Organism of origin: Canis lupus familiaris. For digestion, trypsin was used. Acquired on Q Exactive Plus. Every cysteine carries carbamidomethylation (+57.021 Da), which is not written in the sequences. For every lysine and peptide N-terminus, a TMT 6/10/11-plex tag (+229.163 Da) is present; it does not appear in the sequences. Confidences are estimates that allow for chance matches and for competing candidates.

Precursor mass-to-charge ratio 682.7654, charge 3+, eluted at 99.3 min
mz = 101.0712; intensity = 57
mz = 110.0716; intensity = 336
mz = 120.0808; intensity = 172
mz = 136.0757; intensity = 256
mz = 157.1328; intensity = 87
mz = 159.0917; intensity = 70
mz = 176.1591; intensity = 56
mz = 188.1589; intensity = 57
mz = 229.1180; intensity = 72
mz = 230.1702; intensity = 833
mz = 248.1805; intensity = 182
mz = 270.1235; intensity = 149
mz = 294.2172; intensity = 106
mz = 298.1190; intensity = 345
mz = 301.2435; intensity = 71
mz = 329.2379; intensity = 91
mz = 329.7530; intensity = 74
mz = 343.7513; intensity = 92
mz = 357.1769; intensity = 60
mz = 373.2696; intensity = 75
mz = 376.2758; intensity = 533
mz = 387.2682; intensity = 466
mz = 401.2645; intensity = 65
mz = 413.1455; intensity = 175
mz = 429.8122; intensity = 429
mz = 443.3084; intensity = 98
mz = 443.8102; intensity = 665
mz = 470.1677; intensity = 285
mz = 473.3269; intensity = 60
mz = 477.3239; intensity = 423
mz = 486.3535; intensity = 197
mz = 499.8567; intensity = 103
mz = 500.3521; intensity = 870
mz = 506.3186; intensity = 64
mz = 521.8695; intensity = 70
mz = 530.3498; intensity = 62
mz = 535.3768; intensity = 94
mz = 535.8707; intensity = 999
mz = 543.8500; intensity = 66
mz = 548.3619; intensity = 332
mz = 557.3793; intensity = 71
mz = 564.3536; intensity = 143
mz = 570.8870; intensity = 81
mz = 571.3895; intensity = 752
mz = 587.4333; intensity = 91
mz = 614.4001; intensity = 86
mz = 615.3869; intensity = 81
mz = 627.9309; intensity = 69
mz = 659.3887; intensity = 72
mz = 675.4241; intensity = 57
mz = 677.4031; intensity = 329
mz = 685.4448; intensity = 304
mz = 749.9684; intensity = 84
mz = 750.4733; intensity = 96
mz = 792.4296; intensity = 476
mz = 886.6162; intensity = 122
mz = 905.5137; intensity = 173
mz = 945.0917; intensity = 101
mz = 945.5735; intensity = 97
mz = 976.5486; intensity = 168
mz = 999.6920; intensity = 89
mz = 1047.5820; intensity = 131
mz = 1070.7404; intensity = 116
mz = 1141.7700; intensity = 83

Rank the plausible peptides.
KVSLLAAIDEATK
Match probability: 0.99

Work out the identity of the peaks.
229.12 = internal ID, 230.17 = whole tag, 294.22 = b(1) 2+, 343.75 = b(2) 2+, 376.28 = y(1), 387.27 = b(3) 2+, 443.81 = b(4) 2+, 477.32 = y(2), 500.35 = b(5) 2+, 530.35 = y(3)-H2O, 535.87 = b(6) 2+, 548.36 = y(3), 571.39 = b(7) 2+, 587.43 = b(1), 627.93 = b(8) 2+, 659.39 = y(4)-H2O, 677.40 = y(4), 685.44 = b(9) 2+, 749.97 = b(10) 2+, 750.47 = b(10) 2+ iso1, 792.43 = y(5), 886.62 = b(4), 905.51 = y(6), 976.55 = y(7), 999.69 = b(5), 1047.58 = y(8), 1070.74 = b(6), 1141.77 = b(7)